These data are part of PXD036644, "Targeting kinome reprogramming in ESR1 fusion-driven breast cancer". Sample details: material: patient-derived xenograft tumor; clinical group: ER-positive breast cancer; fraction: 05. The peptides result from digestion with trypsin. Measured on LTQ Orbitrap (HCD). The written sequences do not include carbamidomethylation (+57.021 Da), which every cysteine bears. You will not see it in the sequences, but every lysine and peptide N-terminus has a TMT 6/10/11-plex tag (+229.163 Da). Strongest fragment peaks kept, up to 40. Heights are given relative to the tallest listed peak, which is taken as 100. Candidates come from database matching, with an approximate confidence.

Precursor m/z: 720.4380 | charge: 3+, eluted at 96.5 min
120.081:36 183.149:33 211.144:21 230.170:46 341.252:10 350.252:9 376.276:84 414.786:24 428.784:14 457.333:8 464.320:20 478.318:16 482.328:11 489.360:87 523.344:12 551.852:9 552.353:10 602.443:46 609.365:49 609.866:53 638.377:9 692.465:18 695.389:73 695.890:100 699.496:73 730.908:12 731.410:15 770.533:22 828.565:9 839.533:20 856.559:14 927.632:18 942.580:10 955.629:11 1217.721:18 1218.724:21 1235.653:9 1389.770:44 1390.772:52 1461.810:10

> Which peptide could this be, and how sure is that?
1. IRPIFVFDGDAPLLK: 99%

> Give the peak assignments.
- 120.08: imm. F
- 183.15: internal PI-CO
- 211.14: internal PI
- 230.17: whole tag
- 350.25: y4++
- 376.28: y1+
- 428.78: b5++
- 478.32: b6++
- 482.33: b2-NH3+
- 489.36: y2+
- 551.85: b7++
- 552.35: b7++ iso1
- 602.44: y3+
- 609.37: b8++
- 609.87: b8++ iso1
- 692.47: b4-NH3+
- 695.39: b10++
- 695.89: b10++ iso1
- 699.50: y4+
- 730.91: b11++
- 731.41: b11++ iso1
- 770.53: y5+
- 828.57: a5+
- 839.53: b5-NH3+
- 856.56: b5+
- 927.63: a6+
- 942.58: y7+
- 955.63: b6+
- 1217.72: b8+
- 1218.72: b8+ iso1
- 1389.77: b10+
- 1390.77: b10+ iso1

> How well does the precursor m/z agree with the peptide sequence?
Calculation gives m/z 720.4379, hence an error of +0.1 ppm.

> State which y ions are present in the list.
y1, y2, y3, y4, y5 and y7.

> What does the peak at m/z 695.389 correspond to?
For m/z 695.389, the assignment is b10++: the first 10 residues (IRPIFVFDGD), charge 2+.

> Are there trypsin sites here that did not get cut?
Missed sites: 0.